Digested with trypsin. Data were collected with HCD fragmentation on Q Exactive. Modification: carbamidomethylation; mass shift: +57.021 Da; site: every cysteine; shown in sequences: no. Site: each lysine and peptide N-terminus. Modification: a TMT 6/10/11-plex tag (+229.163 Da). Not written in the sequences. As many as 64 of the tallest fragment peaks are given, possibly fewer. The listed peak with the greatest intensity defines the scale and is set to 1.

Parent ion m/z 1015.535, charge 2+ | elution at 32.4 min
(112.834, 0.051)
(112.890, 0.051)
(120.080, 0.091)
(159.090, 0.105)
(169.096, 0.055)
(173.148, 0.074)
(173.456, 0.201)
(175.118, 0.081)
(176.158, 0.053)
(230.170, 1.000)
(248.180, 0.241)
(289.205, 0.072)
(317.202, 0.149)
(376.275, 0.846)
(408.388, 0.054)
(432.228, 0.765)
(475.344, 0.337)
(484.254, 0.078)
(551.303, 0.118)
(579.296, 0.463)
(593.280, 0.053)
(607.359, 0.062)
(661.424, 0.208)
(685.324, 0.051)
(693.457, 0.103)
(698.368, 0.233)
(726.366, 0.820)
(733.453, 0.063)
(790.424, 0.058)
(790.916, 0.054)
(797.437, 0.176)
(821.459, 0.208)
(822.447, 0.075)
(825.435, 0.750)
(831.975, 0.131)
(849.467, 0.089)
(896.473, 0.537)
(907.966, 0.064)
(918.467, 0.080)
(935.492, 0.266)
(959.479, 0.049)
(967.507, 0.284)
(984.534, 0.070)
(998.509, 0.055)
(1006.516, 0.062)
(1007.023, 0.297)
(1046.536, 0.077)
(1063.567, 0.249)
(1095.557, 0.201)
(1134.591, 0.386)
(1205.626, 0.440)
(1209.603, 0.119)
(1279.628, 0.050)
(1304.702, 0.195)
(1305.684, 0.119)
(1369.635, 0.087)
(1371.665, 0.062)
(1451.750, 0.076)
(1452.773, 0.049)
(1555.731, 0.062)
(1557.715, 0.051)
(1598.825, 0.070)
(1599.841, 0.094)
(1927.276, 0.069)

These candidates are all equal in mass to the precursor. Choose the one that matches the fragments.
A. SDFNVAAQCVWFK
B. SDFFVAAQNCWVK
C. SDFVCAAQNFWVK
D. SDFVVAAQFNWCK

Answer: B

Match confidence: near certain, 99%
Fragment ions:
m/z 376.275: y1
m/z 475.344: y2
m/z 661.424: y3
m/z 821.459: y4
m/z 935.492: y5
m/z 1063.567: y6
m/z 1134.591: y7
m/z 1205.626: y8
m/z 1304.702: y9
m/z 1451.750: y10
m/z 1598.825: y11
m/z 317.202: b1
m/z 432.228: b2
m/z 579.296: b3
m/z 726.366: b4
m/z 825.435: b5
m/z 896.473: b6
m/z 967.507: b7
m/z 1095.557: b8
m/z 1209.603: b9
m/z 1369.635: b10
m/z 1555.731: b11
m/z 918.467: y5-NH3
m/z 1046.536: y6-NH3
m/z 289.205: a1
m/z 551.303: a3
m/z 698.368: a4
m/z 797.437: a5
m/z 1006.516: p-H2O^2+
m/z 1007.023: p-NH3^2+
m/z 120.080: immonium F
m/z 159.090: immonium W
m/z 230.170: cleaved tag
m/z 1599.841: y11 iso1